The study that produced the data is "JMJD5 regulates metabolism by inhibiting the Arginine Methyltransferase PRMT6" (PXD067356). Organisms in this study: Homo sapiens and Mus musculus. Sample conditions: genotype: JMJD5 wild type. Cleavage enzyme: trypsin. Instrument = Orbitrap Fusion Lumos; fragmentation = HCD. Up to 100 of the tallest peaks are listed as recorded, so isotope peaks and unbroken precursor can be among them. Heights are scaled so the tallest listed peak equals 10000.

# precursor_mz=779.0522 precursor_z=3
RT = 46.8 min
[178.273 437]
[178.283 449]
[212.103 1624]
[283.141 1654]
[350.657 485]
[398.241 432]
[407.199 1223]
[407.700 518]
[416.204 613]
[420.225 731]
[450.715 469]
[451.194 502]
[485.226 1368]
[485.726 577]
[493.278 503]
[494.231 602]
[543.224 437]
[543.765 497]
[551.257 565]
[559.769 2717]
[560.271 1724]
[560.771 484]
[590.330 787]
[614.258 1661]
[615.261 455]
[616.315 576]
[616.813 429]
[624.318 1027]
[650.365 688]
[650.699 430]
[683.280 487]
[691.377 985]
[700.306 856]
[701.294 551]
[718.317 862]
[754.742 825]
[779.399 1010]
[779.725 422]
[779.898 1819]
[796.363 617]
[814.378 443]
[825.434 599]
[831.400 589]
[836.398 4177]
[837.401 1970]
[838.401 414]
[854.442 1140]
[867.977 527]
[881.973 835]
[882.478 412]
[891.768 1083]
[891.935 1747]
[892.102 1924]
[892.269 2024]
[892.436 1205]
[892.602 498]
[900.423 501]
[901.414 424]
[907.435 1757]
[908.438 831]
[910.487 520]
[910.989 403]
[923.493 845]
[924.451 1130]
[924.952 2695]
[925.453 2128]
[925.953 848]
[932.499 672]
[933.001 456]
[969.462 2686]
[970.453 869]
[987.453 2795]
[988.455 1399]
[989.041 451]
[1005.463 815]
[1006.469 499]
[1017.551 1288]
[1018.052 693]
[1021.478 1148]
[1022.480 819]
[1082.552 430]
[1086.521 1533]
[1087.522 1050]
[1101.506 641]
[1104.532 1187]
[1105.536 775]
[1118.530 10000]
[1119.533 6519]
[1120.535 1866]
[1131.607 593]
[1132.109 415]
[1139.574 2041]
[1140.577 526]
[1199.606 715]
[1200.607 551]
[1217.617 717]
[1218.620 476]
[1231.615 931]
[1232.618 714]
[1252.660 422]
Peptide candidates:
#1 QPAGNYSLSSVLPNAPDMAQFK | almost certain
Molecular formula: C103H159N27O33S; Theoretical neutral mass: 2334.1314 Da; Matched intensity: 56%; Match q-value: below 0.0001; Source protein: ADP-ribosylation factor GTPase-activating protein 3 (ARFGAP3, Q9NP61); Species: Homo sapiens; Order not shown by the fragments: Q1-S7, P16-D17, A19-K22
Explained peaks: internal PN = 212.103, internal PNA = 283.141, b5-NH3 = 451.194, y4 = 493.278, internal PDMAQ = 543.224, y10-NH3^2 = 551.257, y10^2 = 559.769, y10^2+i = 560.271, y10^2+2i = 560.771, b6-NH3 = 614.258, b6-NH3+i = 615.261, y11^2 = 616.315, y11^2+i = 616.813, y5 = 624.318, b7-H2O = 700.306, b7-NH3 = 701.294, b7 = 718.317, b8-NH3 = 814.378, b8 = 831.400, y7 = 836.398, y7+i = 837.401, y7+2i = 838.401, b9-H2O = 900.423, b9-NH3 = 901.414, y8 = 907.435, y8+i = 908.438, b10-H2O = 987.453, b10-H2O+i = 988.455, b10 = 1005.463, b10+i = 1006.469, y9 = 1021.478, y9+i = 1022.480, b11-H2O = 1086.521, b11-H2O+i = 1087.522, y10-NH3 = 1101.506, b11 = 1104.532, b11+i = 1105.536, y10 = 1118.530, y10+i = 1119.533, y10+2i = 1120.535, b12-H2O = 1199.606, b12-H2O+i = 1200.607, b12 = 1217.617, b12+i = 1218.620, y11 = 1231.615, y11+i = 1232.618